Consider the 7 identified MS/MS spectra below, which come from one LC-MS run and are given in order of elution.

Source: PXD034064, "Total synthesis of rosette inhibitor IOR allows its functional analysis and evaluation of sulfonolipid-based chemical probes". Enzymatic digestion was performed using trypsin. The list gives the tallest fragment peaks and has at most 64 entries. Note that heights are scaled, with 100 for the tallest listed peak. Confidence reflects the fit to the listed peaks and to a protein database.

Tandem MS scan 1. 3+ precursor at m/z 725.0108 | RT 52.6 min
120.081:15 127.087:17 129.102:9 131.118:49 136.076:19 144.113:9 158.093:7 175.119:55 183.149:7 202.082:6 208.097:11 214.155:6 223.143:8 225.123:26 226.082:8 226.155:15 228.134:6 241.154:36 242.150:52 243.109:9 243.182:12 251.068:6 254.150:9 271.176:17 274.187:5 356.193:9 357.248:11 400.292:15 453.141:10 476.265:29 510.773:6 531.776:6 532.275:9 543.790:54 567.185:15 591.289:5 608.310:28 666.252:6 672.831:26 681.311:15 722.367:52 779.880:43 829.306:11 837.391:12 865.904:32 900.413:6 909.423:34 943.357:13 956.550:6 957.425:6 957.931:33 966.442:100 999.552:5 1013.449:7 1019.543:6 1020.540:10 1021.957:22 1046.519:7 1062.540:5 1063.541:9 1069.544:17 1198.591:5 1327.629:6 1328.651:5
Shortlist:
1. IQNSGDDVEEPLERDCVVR (very likely)
Species: Salpingoeca rosetta
Peak labels:
120.081 15 unassigned
127.087 17 unassigned
129.102 9 unassigned
131.118 49 unassigned
136.076 19 unassigned
144.113 9 unassigned
158.093 7 y1-NH3
175.119 55 y1
183.149 7 unassigned
202.082 6 int. NS
208.097 11 unassigned
214.155 6 a2
223.143 8 unassigned
225.123 26 b2-NH3
226.082 8 unassigned
226.155 15 unassigned
228.134 6 unassigned
241.154 36 unassigned
242.150 52 b2
243.109 9 int. QN
243.182 12 unassigned
251.068 6 unassigned
254.150 9 unassigned
271.176 17 unassigned
274.187 5 y2
356.193 9 b3
357.248 11 unassigned
400.292 15 unassigned
453.141 10 unassigned
476.265 29 y4
510.773 6 unassigned
531.776 6 unassigned
532.275 9 unassigned
543.790 54 y9^2+
567.185 15 unassigned
591.289 5 y5
608.310 28 y10^2+
666.252 6 unassigned
672.831 26 y11^2+
681.311 15 unassigned
722.367 52 y12^2+
779.880 43 y13^2+
829.306 11 unassigned
837.391 12 y14^2+
865.904 32 y15^2+
900.413 6 y16-H2O^2+
909.423 34 y16^2+
943.357 13 unassigned
956.550 6 unassigned
957.425 6 unassigned
957.931 33 y17-NH3^2+
966.442 100 y17^2+
999.552 5 unassigned
1013.449 7 unassigned
1019.543 6 unassigned
1020.540 10 unassigned
1021.957 22 y18-NH3^2+
1046.519 7 unassigned
1062.540 5 unassigned
1063.541 9 unassigned
1069.544 17 y9-NH3
1198.591 5 y10-NH3
1327.629 6 y11-NH3
1328.651 5 unassigned

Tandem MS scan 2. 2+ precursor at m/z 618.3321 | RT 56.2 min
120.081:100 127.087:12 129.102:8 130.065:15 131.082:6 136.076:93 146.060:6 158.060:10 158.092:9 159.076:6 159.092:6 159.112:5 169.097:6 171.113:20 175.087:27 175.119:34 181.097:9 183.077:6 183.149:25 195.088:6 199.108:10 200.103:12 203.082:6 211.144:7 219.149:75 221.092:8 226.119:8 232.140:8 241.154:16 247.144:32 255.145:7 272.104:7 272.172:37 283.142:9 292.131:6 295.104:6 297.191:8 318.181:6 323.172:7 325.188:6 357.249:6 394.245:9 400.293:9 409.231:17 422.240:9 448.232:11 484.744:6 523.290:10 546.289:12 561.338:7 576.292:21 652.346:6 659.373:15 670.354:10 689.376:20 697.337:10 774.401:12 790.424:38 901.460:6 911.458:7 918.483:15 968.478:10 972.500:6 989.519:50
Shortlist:
1. FVAQTIQCIGR (very likely)
Species: Salpingoeca rosetta
Peak labels:
120.081 100 immonium F
127.087 12 unassigned
129.102 8 unassigned
130.065 15 unassigned
131.082 6 unassigned
136.076 93 unassigned
146.060 6 unassigned
158.060 10 unassigned
158.092 9 y1-NH3
159.076 6 unassigned
159.092 6 unassigned
159.112 5 unassigned
169.097 6 unassigned
171.113 20 int. VA
175.087 27 unassigned
175.119 34 y1
181.097 9 unassigned
183.077 6 unassigned
183.149 25 unassigned
195.088 6 unassigned
199.108 10 unassigned
200.103 12 int. AQ
203.082 6 unassigned
211.144 7 unassigned
219.149 75 a2
221.092 8 unassigned
226.119 8 unassigned
232.140 8 y2
241.154 16 unassigned
247.144 32 b2
255.145 7 unassigned
272.104 7 unassigned
272.172 37 unassigned
283.142 9 unassigned
292.131 6 unassigned
295.104 6 unassigned
297.191 8 unassigned
318.181 6 b3
323.172 7 unassigned
325.188 6 unassigned
357.249 6 unassigned
394.245 9 unassigned
400.293 9 unassigned
409.231 17 unassigned
422.240 9 unassigned
448.232 11 y4
484.744 6 unassigned
523.290 10 unassigned
546.289 12 unassigned
561.338 7 unassigned
576.292 21 y5
652.346 6 unassigned
659.373 15 unassigned
670.354 10 unassigned
689.376 20 y6
697.337 10 unassigned
774.401 12 unassigned
790.424 38 y7
901.460 6 y8-NH3
911.458 7 unassigned
918.483 15 y8
968.478 10 unassigned
972.500 6 y9-NH3
989.519 50 y9

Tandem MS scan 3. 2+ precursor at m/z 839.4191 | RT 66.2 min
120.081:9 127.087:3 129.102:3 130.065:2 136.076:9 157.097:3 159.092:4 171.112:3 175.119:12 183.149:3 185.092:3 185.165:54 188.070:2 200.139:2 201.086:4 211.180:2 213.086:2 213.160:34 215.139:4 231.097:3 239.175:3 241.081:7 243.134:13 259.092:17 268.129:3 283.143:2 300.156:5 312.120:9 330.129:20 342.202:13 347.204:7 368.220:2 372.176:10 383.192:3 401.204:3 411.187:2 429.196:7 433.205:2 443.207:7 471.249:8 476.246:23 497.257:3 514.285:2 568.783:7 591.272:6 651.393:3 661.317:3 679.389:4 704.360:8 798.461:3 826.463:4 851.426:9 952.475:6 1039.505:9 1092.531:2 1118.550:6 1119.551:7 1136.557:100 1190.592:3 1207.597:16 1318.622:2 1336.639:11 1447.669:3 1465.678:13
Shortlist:
1. VIEEAPSTFLDEATR (near certain)
PTMs: none
Elemental formula: C73H116N18O27
Species: Salpingoeca rosetta
Stretches of unproven order: V1-I2, A13-T14
Peak labels:
120.081 9 immonium F
127.087 3 unassigned
129.102 3 unassigned
130.065 2 unassigned
136.076 9 unassigned
157.097 3 int. PS-CO
159.092 4 unassigned
171.112 3 unassigned
175.119 12 y1
183.149 3 unassigned
185.092 3 int. PS
185.165 54 a2
188.070 2 unassigned
200.139 2 unassigned
201.086 4 int. EA
211.180 2 unassigned
213.086 2 unassigned
213.160 34 b2
215.139 4 int. IE-CO
231.097 3 int. EE-CO
239.175 3 unassigned
241.081 7 int. EE-H2O
243.134 13 int. IE
259.092 17 int. EE
268.129 3 unassigned
283.143 2 unassigned
300.156 5 unassigned
312.120 9 int. EEA-H2O
330.129 20 int. EEA
342.202 13 b3
347.204 7 y3
368.220 2 unassigned
372.176 10 int. IEE
383.192 3 unassigned
401.204 3 unassigned
411.187 2 unassigned
429.196 7 int. LDEA
433.205 2 int. PSTF
443.207 7 unassigned
471.249 8 b4
476.246 23 y4
497.257 3 unassigned
514.285 2 unassigned
568.783 7 y10^2+
591.272 6 y5
651.393 3 unassigned
661.317 3 int. PSTFLD
679.389 4 unassigned
704.360 8 y6
798.461 3 unassigned
826.463 4 unassigned
851.426 9 y7
952.475 6 y8
1039.505 9 y9
1092.531 2 unassigned
1118.550 6 y10-H2O
1119.551 7 y10-H2O 13C
1136.557 100 y10
1190.592 3 unassigned
1207.597 16 y11
1318.622 2 y12-H2O
1336.639 11 y12
1447.669 3 y13-H2O
1465.678 13 y13

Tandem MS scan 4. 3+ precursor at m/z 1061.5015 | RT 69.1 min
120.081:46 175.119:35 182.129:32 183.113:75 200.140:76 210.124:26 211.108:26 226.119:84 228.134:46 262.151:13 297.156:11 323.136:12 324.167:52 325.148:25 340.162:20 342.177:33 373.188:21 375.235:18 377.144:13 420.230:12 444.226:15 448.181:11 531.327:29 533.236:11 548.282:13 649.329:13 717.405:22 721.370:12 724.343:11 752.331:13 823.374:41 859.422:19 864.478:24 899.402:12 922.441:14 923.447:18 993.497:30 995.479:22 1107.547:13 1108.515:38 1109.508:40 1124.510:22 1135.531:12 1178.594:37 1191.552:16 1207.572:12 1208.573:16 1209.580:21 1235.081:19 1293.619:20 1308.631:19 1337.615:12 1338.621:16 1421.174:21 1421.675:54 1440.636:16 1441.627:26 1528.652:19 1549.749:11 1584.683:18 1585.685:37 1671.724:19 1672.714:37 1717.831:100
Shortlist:
1. QVNPQFAQTEQGHPAQQDANEFWGVLSR (near certain)
PTMs: none
Elemental formula: C139H204N42O45
Species: Salpingoeca rosetta
Stretches of unproven order: Q1-V2, P4-Q5, A7-Q8, T9-H13, P14-A15, N20-E21, G24-V25
Peak labels:
120.081 46 immonium F
175.119 35 y1
182.129 32 unassigned
183.113 75 unassigned
200.140 76 a2
210.124 26 b2-H2O
211.108 26 b2-NH3
226.119 84 int. PQ
228.134 46 b2
262.151 13 y2
297.156 11 int. PAQ
323.136 12 unassigned
324.167 52 b3-H2O
325.148 25 b3-NH3
340.162 20 int. NPQ
342.177 33 b3
373.188 21 int. PQF
375.235 18 y3
377.144 13 unassigned
420.230 12 unassigned
444.226 15 int. PQFA
448.181 11 unassigned
531.327 29 y5
533.236 11 unassigned
548.282 13 unassigned
649.329 13 unassigned
717.405 22 y6
721.370 12 unassigned
724.343 11 b13-H2O^2+
752.331 13 unassigned
823.374 41 unassigned
859.422 19 y15^2+
864.478 24 y7
899.402 12 unassigned
922.441 14 unassigned
923.447 18 unassigned
993.497 30 unassigned
995.479 22 unassigned
1107.547 13 y9
1108.515 38 unassigned
1109.508 40 unassigned
1124.510 22 unassigned
1135.531 12 y20^2+
1178.594 37 y10
1191.552 16 unassigned
1207.572 12 unassigned
1208.573 16 unassigned
1209.580 21 unassigned
1235.081 19 y22^2+
1293.619 20 y11
1308.631 19 y23^2+
1337.615 12 unassigned
1338.621 16 unassigned
1421.174 21 y25^2+
1421.675 54 y12
1440.636 16 unassigned
1441.627 26 unassigned
1528.652 19 unassigned
1549.749 11 y13
1584.683 18 unassigned
1585.685 37 unassigned
1671.724 19 unassigned
1672.714 37 unassigned
1717.831 100 y15

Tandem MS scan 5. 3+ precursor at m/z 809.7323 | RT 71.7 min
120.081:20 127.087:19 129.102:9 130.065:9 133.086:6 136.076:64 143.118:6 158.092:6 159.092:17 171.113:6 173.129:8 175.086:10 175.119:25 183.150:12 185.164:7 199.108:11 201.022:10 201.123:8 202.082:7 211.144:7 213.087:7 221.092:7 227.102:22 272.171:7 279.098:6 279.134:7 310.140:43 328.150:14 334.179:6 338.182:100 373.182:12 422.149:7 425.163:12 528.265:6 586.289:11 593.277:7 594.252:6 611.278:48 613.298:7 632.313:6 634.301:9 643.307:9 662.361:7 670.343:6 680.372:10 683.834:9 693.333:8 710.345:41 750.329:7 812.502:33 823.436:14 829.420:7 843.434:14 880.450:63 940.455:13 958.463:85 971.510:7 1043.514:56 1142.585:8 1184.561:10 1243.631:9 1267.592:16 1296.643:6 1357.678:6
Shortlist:
1. ESRPPLYDPETVYGIVGTDYR (near certain)
PTMs: none
Elemental formula: C109H163N27O36
Species: Salpingoeca rosetta
Stretches of unproven order: E1-R3, P4-L6, G17-D19
Peak labels:
120.081 20 unassigned
127.087 19 unassigned
129.102 9 unassigned
130.065 9 unassigned
133.086 6 unassigned
136.076 64 immonium Y
143.118 6 int. GI-CO
158.092 6 y1-NH3
159.092 17 unassigned
171.113 6 int. GI
173.129 8 int. TV-CO
175.086 10 unassigned
175.119 25 y1
183.150 12 int. PL-CO
185.164 7 unassigned
199.108 11 int. PE-CO
201.022 10 unassigned
201.123 8 int. TV
202.082 7 unassigned
211.144 7 int. PL
213.087 7 int. DP
221.092 7 int. YG
227.102 22 int. PE
272.171 7 unassigned
279.098 6 int. YD
279.134 7 unassigned
310.140 43 int. PET-H2O
328.150 14 int. PET
334.179 6 int. YGI
338.182 100 y2
373.182 12 b3
422.149 7 unassigned
425.163 12 unassigned
528.265 6 b9^2+
586.289 11 int. PPLYD
593.277 7 unassigned
594.252 6 y5-NH3
611.278 48 y5
613.298 7 unassigned
632.313 6 unassigned
634.301 9 b11-H2O^2+
643.307 9 b11^2+
662.361 7 b6-H2O
670.343 6 unassigned
680.372 10 b6
683.834 9 b12-H2O^2+
693.333 8 unassigned
710.345 41 y6
750.329 7 unassigned
812.502 33 unassigned
823.436 14 y7
829.420 7 unassigned
843.434 14 b7
880.450 63 y8
940.455 13 b8-H2O
958.463 85 b8
971.510 7 unassigned
1043.514 56 y9
1142.585 8 y10
1184.561 10 b10
1243.631 9 y11
1267.592 16 b11-H2O
1296.643 6 unassigned
1357.678 6 unassigned

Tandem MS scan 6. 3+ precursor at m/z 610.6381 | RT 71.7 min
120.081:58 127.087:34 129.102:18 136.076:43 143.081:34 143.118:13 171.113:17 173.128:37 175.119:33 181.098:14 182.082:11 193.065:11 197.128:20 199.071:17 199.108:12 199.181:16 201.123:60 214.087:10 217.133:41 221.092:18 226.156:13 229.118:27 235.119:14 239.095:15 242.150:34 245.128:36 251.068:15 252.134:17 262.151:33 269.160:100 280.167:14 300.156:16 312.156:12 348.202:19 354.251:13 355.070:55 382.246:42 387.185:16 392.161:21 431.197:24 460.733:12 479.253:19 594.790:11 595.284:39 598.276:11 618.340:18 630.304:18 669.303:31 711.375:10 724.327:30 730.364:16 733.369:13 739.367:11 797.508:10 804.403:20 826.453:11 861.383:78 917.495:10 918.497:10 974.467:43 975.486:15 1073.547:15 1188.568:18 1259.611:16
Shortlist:
1. AAVESLADVIHEGFESR (near certain)
PTMs: none
Elemental formula: C79H124N22O28
Species: Salpingoeca rosetta
Stretches of unproven order: S5-L6, G13-E15
Peak labels:
120.081 58 immonium F
127.087 34 unassigned
129.102 18 unassigned
136.076 43 unassigned
143.081 34 b2
143.118 13 unassigned
171.113 17 unassigned
173.128 37 unassigned
175.119 33 y1
181.098 14 unassigned
182.082 11 unassigned
193.065 11 unassigned
197.128 20 unassigned
199.071 17 unassigned
199.108 12 unassigned
199.181 16 unassigned
201.123 60 unassigned
214.087 10 unassigned
217.133 41 unassigned
221.092 18 unassigned
226.156 13 unassigned
229.118 27 unassigned
235.119 14 unassigned
239.095 15 unassigned
242.150 34 b3
245.128 36 y2-NH3
251.068 15 unassigned
252.134 17 unassigned
262.151 33 y2
269.160 100 unassigned
280.167 14 unassigned
300.156 16 int. AVE
312.156 12 unassigned
348.202 19 unassigned
354.251 13 unassigned
355.070 55 unassigned
382.246 42 unassigned
387.185 16 int. AVES
392.161 21 unassigned
431.197 24 y7^2+
460.733 12 unassigned
479.253 19 unassigned
594.790 11 y10^2+
595.284 39 y5
598.276 11 unassigned
618.340 18 unassigned
630.304 18 y11^2+
669.303 31 unassigned
711.375 10 unassigned
724.327 30 y6
730.364 16 y13^2+
733.369 13 unassigned
739.367 11 b8-H2O
797.508 10 unassigned
804.403 20 unassigned
826.453 11 unassigned
861.383 78 y7
917.495 10 unassigned
918.497 10 unassigned
974.467 43 y8
975.486 15 unassigned
1073.547 15 y9
1188.568 18 y10
1259.611 16 y11

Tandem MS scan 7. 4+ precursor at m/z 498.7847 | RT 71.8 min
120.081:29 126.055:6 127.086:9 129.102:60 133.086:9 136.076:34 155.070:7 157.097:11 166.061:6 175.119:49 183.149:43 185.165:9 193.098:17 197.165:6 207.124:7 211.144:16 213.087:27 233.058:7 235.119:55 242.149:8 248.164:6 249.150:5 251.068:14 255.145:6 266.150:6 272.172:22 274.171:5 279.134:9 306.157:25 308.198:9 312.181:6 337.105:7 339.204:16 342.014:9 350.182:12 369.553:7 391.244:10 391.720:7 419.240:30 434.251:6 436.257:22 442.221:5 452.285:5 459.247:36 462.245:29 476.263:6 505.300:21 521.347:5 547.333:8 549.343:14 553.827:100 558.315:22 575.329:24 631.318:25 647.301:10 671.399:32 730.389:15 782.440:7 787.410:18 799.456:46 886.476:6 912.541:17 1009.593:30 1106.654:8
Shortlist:
1. GVPHAIPDVPPIQLVFHR (near certain)
PTMs: none
Elemental formula: C94H146N26O22
Species: Salpingoeca rosetta
Stretches of unproven order: G1-V2, P3-A5, P7-D8
Peak labels:
120.081 29 immonium F
126.055 6 unassigned
127.086 9 unassigned
129.102 60 a2
133.086 9 unassigned
136.076 34 unassigned
155.070 7 unassigned
157.097 11 b2
166.061 6 unassigned
175.119 49 y1
183.149 43 int. IP-CO
185.165 9 unassigned
193.098 17 unassigned
197.165 6 unassigned
207.124 7 int. PH-CO
211.144 16 int. IP
213.087 27 int. PD
233.058 7 unassigned
235.119 55 int. PH
242.149 8 int. IQ
248.164 6 unassigned
249.150 5 unassigned
251.068 14 unassigned
255.145 6 unassigned
266.150 6 unassigned
272.172 22 unassigned
274.171 5 unassigned
279.134 9 unassigned
306.157 25 int. PHA
308.198 9 int. PPI
312.181 6 y2
337.105 7 unassigned
339.204 16 int. PIQ
342.014 9 unassigned
350.182 12 unassigned
369.553 7 y9^3+
391.244 10 unassigned
391.720 7 y6-NH3^2+
419.240 30 int. PHAI
434.251 6 a5
436.257 22 int. PPIQ
442.221 5 y3-NH3
452.285 5 int. PIQL
459.247 36 y3
462.245 29 b5
476.263 6 unassigned
505.300 21 y8^2+
521.347 5 unassigned
547.333 8 a6
549.343 14 int. PPIQL
553.827 100 y9^2+
558.315 22 y4
575.329 24 b6
631.318 25 int. PHAIPD
647.301 10 unassigned
671.399 32 y5
730.389 15 unassigned
782.440 7 unassigned
787.410 18 b8
799.456 46 y6
886.476 6 b9
912.541 17 y7
1009.593 30 y8
1106.654 8 y9